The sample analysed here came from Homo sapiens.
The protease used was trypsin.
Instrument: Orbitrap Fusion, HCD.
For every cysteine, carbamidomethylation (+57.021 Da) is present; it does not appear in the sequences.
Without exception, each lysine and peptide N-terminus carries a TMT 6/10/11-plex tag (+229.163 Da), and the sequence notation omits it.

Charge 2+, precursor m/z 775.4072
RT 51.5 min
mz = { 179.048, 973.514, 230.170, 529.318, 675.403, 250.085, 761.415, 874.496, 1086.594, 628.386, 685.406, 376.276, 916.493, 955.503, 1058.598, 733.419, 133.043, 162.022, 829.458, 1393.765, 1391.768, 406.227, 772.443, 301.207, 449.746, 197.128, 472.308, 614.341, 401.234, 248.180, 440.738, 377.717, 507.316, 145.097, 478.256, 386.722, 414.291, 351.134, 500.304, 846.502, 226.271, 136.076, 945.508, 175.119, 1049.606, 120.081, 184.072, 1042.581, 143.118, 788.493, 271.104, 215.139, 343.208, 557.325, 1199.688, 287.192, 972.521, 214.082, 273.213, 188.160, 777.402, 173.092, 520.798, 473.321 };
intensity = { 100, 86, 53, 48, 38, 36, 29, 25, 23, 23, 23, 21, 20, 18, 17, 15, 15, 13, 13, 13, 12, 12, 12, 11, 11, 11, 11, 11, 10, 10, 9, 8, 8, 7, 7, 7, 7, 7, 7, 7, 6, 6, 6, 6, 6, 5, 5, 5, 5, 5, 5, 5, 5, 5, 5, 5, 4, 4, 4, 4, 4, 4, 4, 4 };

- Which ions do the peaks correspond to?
  133.04 imm C(cam), 145.10 TA-CO internal, 173.09 TA internal, 179.05 y_1, 197.13 LT-H2O internal, 215.14 LT internal, 230.17 whole tag, 250.09 y_2, 273.21 a_1, 301.21 b_1, 351.13 y_3, 414.29 b_2, 529.32 b_3, 628.39 b_4, 685.41 b_5, 772.44 b_6, 829.46 b_7, 916.49 b_8, 955.50 b_9-H2O, 973.51 b_9, 1058.60 a_10, 1086.59 b_10, 1199.69 b_11

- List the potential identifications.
  ALDVGSGSGILTAC
Match confidence: 0.99